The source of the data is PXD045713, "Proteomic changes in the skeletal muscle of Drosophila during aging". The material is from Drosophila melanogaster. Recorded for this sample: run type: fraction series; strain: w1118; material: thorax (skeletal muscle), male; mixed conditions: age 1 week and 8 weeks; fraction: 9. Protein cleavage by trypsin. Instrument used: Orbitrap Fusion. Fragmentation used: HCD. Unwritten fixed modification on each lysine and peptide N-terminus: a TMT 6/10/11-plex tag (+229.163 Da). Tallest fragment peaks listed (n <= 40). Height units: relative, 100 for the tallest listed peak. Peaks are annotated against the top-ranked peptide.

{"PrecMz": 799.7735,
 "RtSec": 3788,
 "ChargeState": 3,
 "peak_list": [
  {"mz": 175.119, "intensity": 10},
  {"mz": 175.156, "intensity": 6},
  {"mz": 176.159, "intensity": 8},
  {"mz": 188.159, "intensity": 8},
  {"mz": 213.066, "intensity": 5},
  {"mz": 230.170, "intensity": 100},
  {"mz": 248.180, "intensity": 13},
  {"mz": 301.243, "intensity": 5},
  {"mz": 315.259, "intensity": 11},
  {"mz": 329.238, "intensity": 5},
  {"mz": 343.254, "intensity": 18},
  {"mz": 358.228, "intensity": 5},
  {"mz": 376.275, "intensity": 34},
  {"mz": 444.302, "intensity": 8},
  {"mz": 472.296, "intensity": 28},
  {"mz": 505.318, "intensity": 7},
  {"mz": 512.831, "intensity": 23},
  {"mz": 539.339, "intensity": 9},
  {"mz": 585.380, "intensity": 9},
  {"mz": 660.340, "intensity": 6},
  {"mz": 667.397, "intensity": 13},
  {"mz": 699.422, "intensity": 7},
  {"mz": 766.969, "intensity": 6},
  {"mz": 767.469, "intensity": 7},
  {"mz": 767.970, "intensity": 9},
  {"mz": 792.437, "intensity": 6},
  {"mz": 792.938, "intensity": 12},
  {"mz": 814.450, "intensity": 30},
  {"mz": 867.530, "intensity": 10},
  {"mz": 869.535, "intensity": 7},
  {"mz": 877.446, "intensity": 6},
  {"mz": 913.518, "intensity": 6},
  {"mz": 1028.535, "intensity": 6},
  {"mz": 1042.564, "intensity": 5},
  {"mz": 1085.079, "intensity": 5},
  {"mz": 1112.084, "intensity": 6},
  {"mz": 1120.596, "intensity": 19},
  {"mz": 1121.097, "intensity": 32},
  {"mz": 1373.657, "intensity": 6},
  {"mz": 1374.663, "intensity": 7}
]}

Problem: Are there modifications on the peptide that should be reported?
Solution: No modifications to list.

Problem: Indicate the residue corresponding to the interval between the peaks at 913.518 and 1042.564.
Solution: The gap equals 129.046 and corresponds to glutamate (E), which has a residue mass of 129.043.

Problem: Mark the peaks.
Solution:
- 230.170: whole tag
- 315.259: a1
- 343.254: b1
- 376.275: y1
- 444.302: a2
- 472.296: b2
- 512.831: y5^2+
- 539.339: y2
- 585.380: b3
- 667.397: y4
- 699.422: b4
- 792.437: y10^2+
- 814.450: b5
- 913.518: b6
- 1042.564: b7
- 1373.657: b10
- 1374.663: b10 M+1

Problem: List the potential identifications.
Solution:
- LEINDVEESDKGAYK: almost certain

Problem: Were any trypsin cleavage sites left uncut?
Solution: Total missed: 1 (after K11).

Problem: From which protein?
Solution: Bent, isoform F (bt, D1YSG0), residues 702 to 716 (other genes whose proteins hold it: 4).

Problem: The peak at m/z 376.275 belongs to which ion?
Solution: It is y1 at m/z 376.275: the last residue (K), charge 1+.

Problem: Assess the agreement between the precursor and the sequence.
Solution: Calculated m/z: 799.7754; error: -2.4 ppm.